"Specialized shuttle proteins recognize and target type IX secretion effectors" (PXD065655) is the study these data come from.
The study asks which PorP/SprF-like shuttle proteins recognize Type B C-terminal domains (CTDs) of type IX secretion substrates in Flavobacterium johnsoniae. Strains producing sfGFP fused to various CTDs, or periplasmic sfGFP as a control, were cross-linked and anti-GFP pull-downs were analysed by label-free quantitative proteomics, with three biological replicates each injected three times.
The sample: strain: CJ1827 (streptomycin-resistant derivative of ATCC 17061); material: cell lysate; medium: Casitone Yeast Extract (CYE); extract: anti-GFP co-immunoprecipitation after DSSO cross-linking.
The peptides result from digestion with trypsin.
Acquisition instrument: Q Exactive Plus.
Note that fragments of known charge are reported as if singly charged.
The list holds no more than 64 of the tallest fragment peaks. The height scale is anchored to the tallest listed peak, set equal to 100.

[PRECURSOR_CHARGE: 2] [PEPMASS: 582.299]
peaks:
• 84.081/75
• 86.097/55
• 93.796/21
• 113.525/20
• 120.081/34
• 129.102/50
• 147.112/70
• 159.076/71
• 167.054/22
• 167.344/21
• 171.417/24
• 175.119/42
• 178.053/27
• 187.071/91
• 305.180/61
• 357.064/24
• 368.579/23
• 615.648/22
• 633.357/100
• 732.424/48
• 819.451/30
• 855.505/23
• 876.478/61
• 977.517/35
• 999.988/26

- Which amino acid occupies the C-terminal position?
  Lysine, written K.

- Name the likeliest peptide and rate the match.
    DATGSVSQISAK: 0.99

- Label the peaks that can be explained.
  * 633.357 = y6
* 187.071 = b2
* 84.081 = K-NH3 immonium
* 159.076 = a2
* 147.112 = y1
* 876.478 = y9
* 305.180 = y3
* 86.097 = L/I immonium
* 129.102 = y1-H2O
* 732.424 = y7
* 977.517 = y10
* 819.451 = y8

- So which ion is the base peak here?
  The peak at m/z 633.357 is y6: the last 6 residues (SQISAK), charge 1+.